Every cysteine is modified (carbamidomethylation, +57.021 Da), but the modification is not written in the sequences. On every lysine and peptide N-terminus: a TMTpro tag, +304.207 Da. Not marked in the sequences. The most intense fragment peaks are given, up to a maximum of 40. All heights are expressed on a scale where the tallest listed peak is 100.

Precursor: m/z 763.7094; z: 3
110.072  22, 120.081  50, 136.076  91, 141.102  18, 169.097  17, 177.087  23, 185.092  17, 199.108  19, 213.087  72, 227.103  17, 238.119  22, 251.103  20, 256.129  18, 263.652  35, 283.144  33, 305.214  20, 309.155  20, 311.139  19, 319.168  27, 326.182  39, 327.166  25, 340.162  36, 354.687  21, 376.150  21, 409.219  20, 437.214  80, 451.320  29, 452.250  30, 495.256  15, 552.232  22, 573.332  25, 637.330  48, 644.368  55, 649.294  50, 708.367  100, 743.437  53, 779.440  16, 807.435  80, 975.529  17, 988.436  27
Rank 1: M[Oxidation]GQAVPAPTGAPPGGQPDYSA
Confidence: 90%
Share of listed intensity explained: 62%; Protein: Far upstream element-binding protein 1 (FUBP1, Q96AE4); Location: 593-613; Organism: Homo sapiens; Peptide ends: one end was not made by the enzyme; Order not fixed by the main ion series: G2-Q3, P6-A7, P8-A11, P12-Q16, P17-Y19, S20-A21
Fragment annotation: y2 at 177.09 | y5 at 552.23 | y10 at 988.44 | b1 at 452.25 | b3 at 637.33 | b4 at 708.37 | b5 at 807.44 | b7 at 975.53 | b3-64 at 573.33 | b4-64 at 644.37 | b5-64 at 743.44 | a5 at 779.44 | int. PTG-18 at 238.12 | int. PTG at 256.13 | int. PPGG at 309.16 | int. APTG at 327.17 | int. PGGQ at 340.16 | int. PDY at 376.15 | int. PPGGQ at 437.21 | int. PAPTGA at 495.26 | Imm-Y at 136.08 | tag ion at 305.21

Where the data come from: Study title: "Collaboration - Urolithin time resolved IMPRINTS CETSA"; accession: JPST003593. Sample origin: Homo sapiens. Time-resolved IMPRINTS-CETSA was used to profile changes in protein thermal stability and abundance in HEK293 cells treated with urolithin. Cells from three biological replicates treated with DMSO or urolithin for 30 min, 2 h, 6 h and 12 h were heated and multiplexed with TMT16 labels, and each multiplex was fractionated before LC-MS. Recorded for this sample: strain: HEK293; material: cells; fraction: 2. Digest: trypsin. Data were collected with HCD fragmentation on Q Exactive.